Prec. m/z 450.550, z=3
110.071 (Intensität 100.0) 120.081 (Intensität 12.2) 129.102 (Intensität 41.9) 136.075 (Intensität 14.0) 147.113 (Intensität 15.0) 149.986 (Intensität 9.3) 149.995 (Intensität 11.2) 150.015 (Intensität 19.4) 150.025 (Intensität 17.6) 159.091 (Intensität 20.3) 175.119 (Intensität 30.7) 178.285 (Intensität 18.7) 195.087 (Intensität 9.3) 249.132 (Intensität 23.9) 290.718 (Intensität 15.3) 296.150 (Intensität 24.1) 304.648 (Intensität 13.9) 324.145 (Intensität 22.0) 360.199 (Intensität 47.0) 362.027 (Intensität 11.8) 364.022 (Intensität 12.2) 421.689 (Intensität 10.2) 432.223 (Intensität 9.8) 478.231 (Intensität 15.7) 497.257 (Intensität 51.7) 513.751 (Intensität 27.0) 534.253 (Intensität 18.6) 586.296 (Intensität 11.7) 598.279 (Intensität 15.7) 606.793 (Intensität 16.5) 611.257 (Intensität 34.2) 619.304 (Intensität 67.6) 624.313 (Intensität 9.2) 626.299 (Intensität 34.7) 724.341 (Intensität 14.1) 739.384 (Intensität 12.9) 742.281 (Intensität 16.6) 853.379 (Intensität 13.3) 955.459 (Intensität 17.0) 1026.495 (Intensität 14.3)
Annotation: 175.119 [y1 +R]; 360.199 [y3 +GQ]; 497.257 [y4 +H]; 249.132 [y4^2+]; 626.299 [y5 +E]; 739.384 [y6 +I]; 955.459 [y8 +SE]; 478.231 [y8^2+]; 1026.495 [y9 +A]; 513.751 [y9^2+]; 606.793 [y10^2+ +W]; 324.145 [b2 +HW]; 611.257 [b5 +ASE]; 724.341 [b6 +I]; 853.379 [b7 +E]; 304.648 [y5-18^2+]; 598.279 [y10-17^2+]; 296.150 [a2]; 195.087 [internal HG]; 110.071 [imm H]; 159.091 [imm W]
Top hit: HWASEIEHGQR (0.99)
Formula: C58H84N20O18; Cleavages seen: 8 of 10; Order not shown by the fragments: S4-E5, G9-Q10

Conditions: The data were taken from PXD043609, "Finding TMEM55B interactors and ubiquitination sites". The sample originates from Homo sapiens. Recorded for this sample: strain: U2OS; material: cells; genotype: overexpression of TMEM55B-GFP; extract: GFP immunoprecipitation, gel bands. The sample was digested using trypsin. Instrument: Orbitrap Fusion Lumos, HCD.